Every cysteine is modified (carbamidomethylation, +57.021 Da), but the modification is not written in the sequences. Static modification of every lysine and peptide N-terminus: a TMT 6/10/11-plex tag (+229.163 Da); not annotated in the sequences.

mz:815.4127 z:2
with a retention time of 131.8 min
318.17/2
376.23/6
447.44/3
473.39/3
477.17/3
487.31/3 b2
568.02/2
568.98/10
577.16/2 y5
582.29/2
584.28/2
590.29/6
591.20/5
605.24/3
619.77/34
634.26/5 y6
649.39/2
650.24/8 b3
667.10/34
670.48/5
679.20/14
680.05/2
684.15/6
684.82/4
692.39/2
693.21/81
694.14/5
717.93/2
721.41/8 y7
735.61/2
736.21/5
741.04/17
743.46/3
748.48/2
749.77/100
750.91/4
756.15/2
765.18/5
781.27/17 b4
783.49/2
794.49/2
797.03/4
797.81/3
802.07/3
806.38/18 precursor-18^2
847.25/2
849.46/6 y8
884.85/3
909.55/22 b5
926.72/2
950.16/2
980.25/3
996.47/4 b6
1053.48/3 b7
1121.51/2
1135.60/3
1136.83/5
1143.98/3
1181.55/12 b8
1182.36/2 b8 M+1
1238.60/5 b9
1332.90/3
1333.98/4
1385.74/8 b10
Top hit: EQYMQSGQGFIL
Posterior probability: 99%
Formula: C70[13C]4H113N16[15N]O22S; Theoretical neutral mass: 1628.8071 Da; Intensity explained: 23%; Bonds covered: 9 of 11; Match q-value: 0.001; Order not fixed by the main ion series: E1-Q2

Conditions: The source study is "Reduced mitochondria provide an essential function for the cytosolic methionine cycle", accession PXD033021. Organism(s): Paratrimastix pyriformis. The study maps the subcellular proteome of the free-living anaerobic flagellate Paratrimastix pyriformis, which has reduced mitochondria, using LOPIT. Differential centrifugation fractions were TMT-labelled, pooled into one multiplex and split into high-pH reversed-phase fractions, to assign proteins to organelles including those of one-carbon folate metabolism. Sample conditions: material: cells; tmt channels: differential centrifugation subcellular fractions (LOPIT). Enzyme used for proteolysis: trypsin. MS/MS on Orbitrap Fusion, fragmentation by CID. Fragment tolerance: 0.5 m/z.